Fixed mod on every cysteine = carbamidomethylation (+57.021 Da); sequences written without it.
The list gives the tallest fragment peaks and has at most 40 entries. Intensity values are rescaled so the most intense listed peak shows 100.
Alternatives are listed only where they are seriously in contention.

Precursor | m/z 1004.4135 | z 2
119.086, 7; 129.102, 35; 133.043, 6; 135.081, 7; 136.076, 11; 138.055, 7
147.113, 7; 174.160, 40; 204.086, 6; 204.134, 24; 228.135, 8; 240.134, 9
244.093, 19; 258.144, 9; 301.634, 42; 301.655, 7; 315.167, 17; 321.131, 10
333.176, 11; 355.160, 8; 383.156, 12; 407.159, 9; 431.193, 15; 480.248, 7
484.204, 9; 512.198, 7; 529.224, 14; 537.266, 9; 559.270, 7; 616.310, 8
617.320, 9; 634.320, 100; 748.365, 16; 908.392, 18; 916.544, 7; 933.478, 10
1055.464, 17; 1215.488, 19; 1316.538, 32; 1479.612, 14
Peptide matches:
#1 DGINEYTCFCNPGFEGK (prob. 99%)
Modified residues: only the fixed ones; Elemental formula: C86H122N22O30S2; Theoretical neutral mass: 2006.8139 Da; Explained intensity: 71%; Source protein: coagulation factor Xa (f10.L, Q6PAG2); Protein positions: 102-118; Neutral mass: 2006.812 Da
Peak assignments: 147.113 y1 +K | 204.134 y2 +G | 333.176 y3 +E | 480.248 y4 +F | 537.266 y5 +G | 634.320 y6 +P | 748.365 y7 +N | 908.392 y8 +C | 1055.464 y9 +F | 1215.488 y10 +C | 1316.538 y11 +T | 1479.612 y12 +Y | 529.224 b5 | 129.102 y1-H2O | 315.167 y3-H2O | 616.310 y6-H2O | 383.156 b4-NH3 | 512.198 b5-NH3 | 258.144 a3 | 228.135 int. IN | 244.093 int. NE | 407.159 int. NEY | 431.193 int. PGFE | 133.043 imm C(cam) | 136.076 imm Y

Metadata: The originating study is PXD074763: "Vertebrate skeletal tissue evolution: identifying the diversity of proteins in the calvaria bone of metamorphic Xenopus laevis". Species of origin: Xenopus laevis. Proteins were digested with trypsin. Fragment spectra were generated by HCD and measured on Q Exactive HF-X.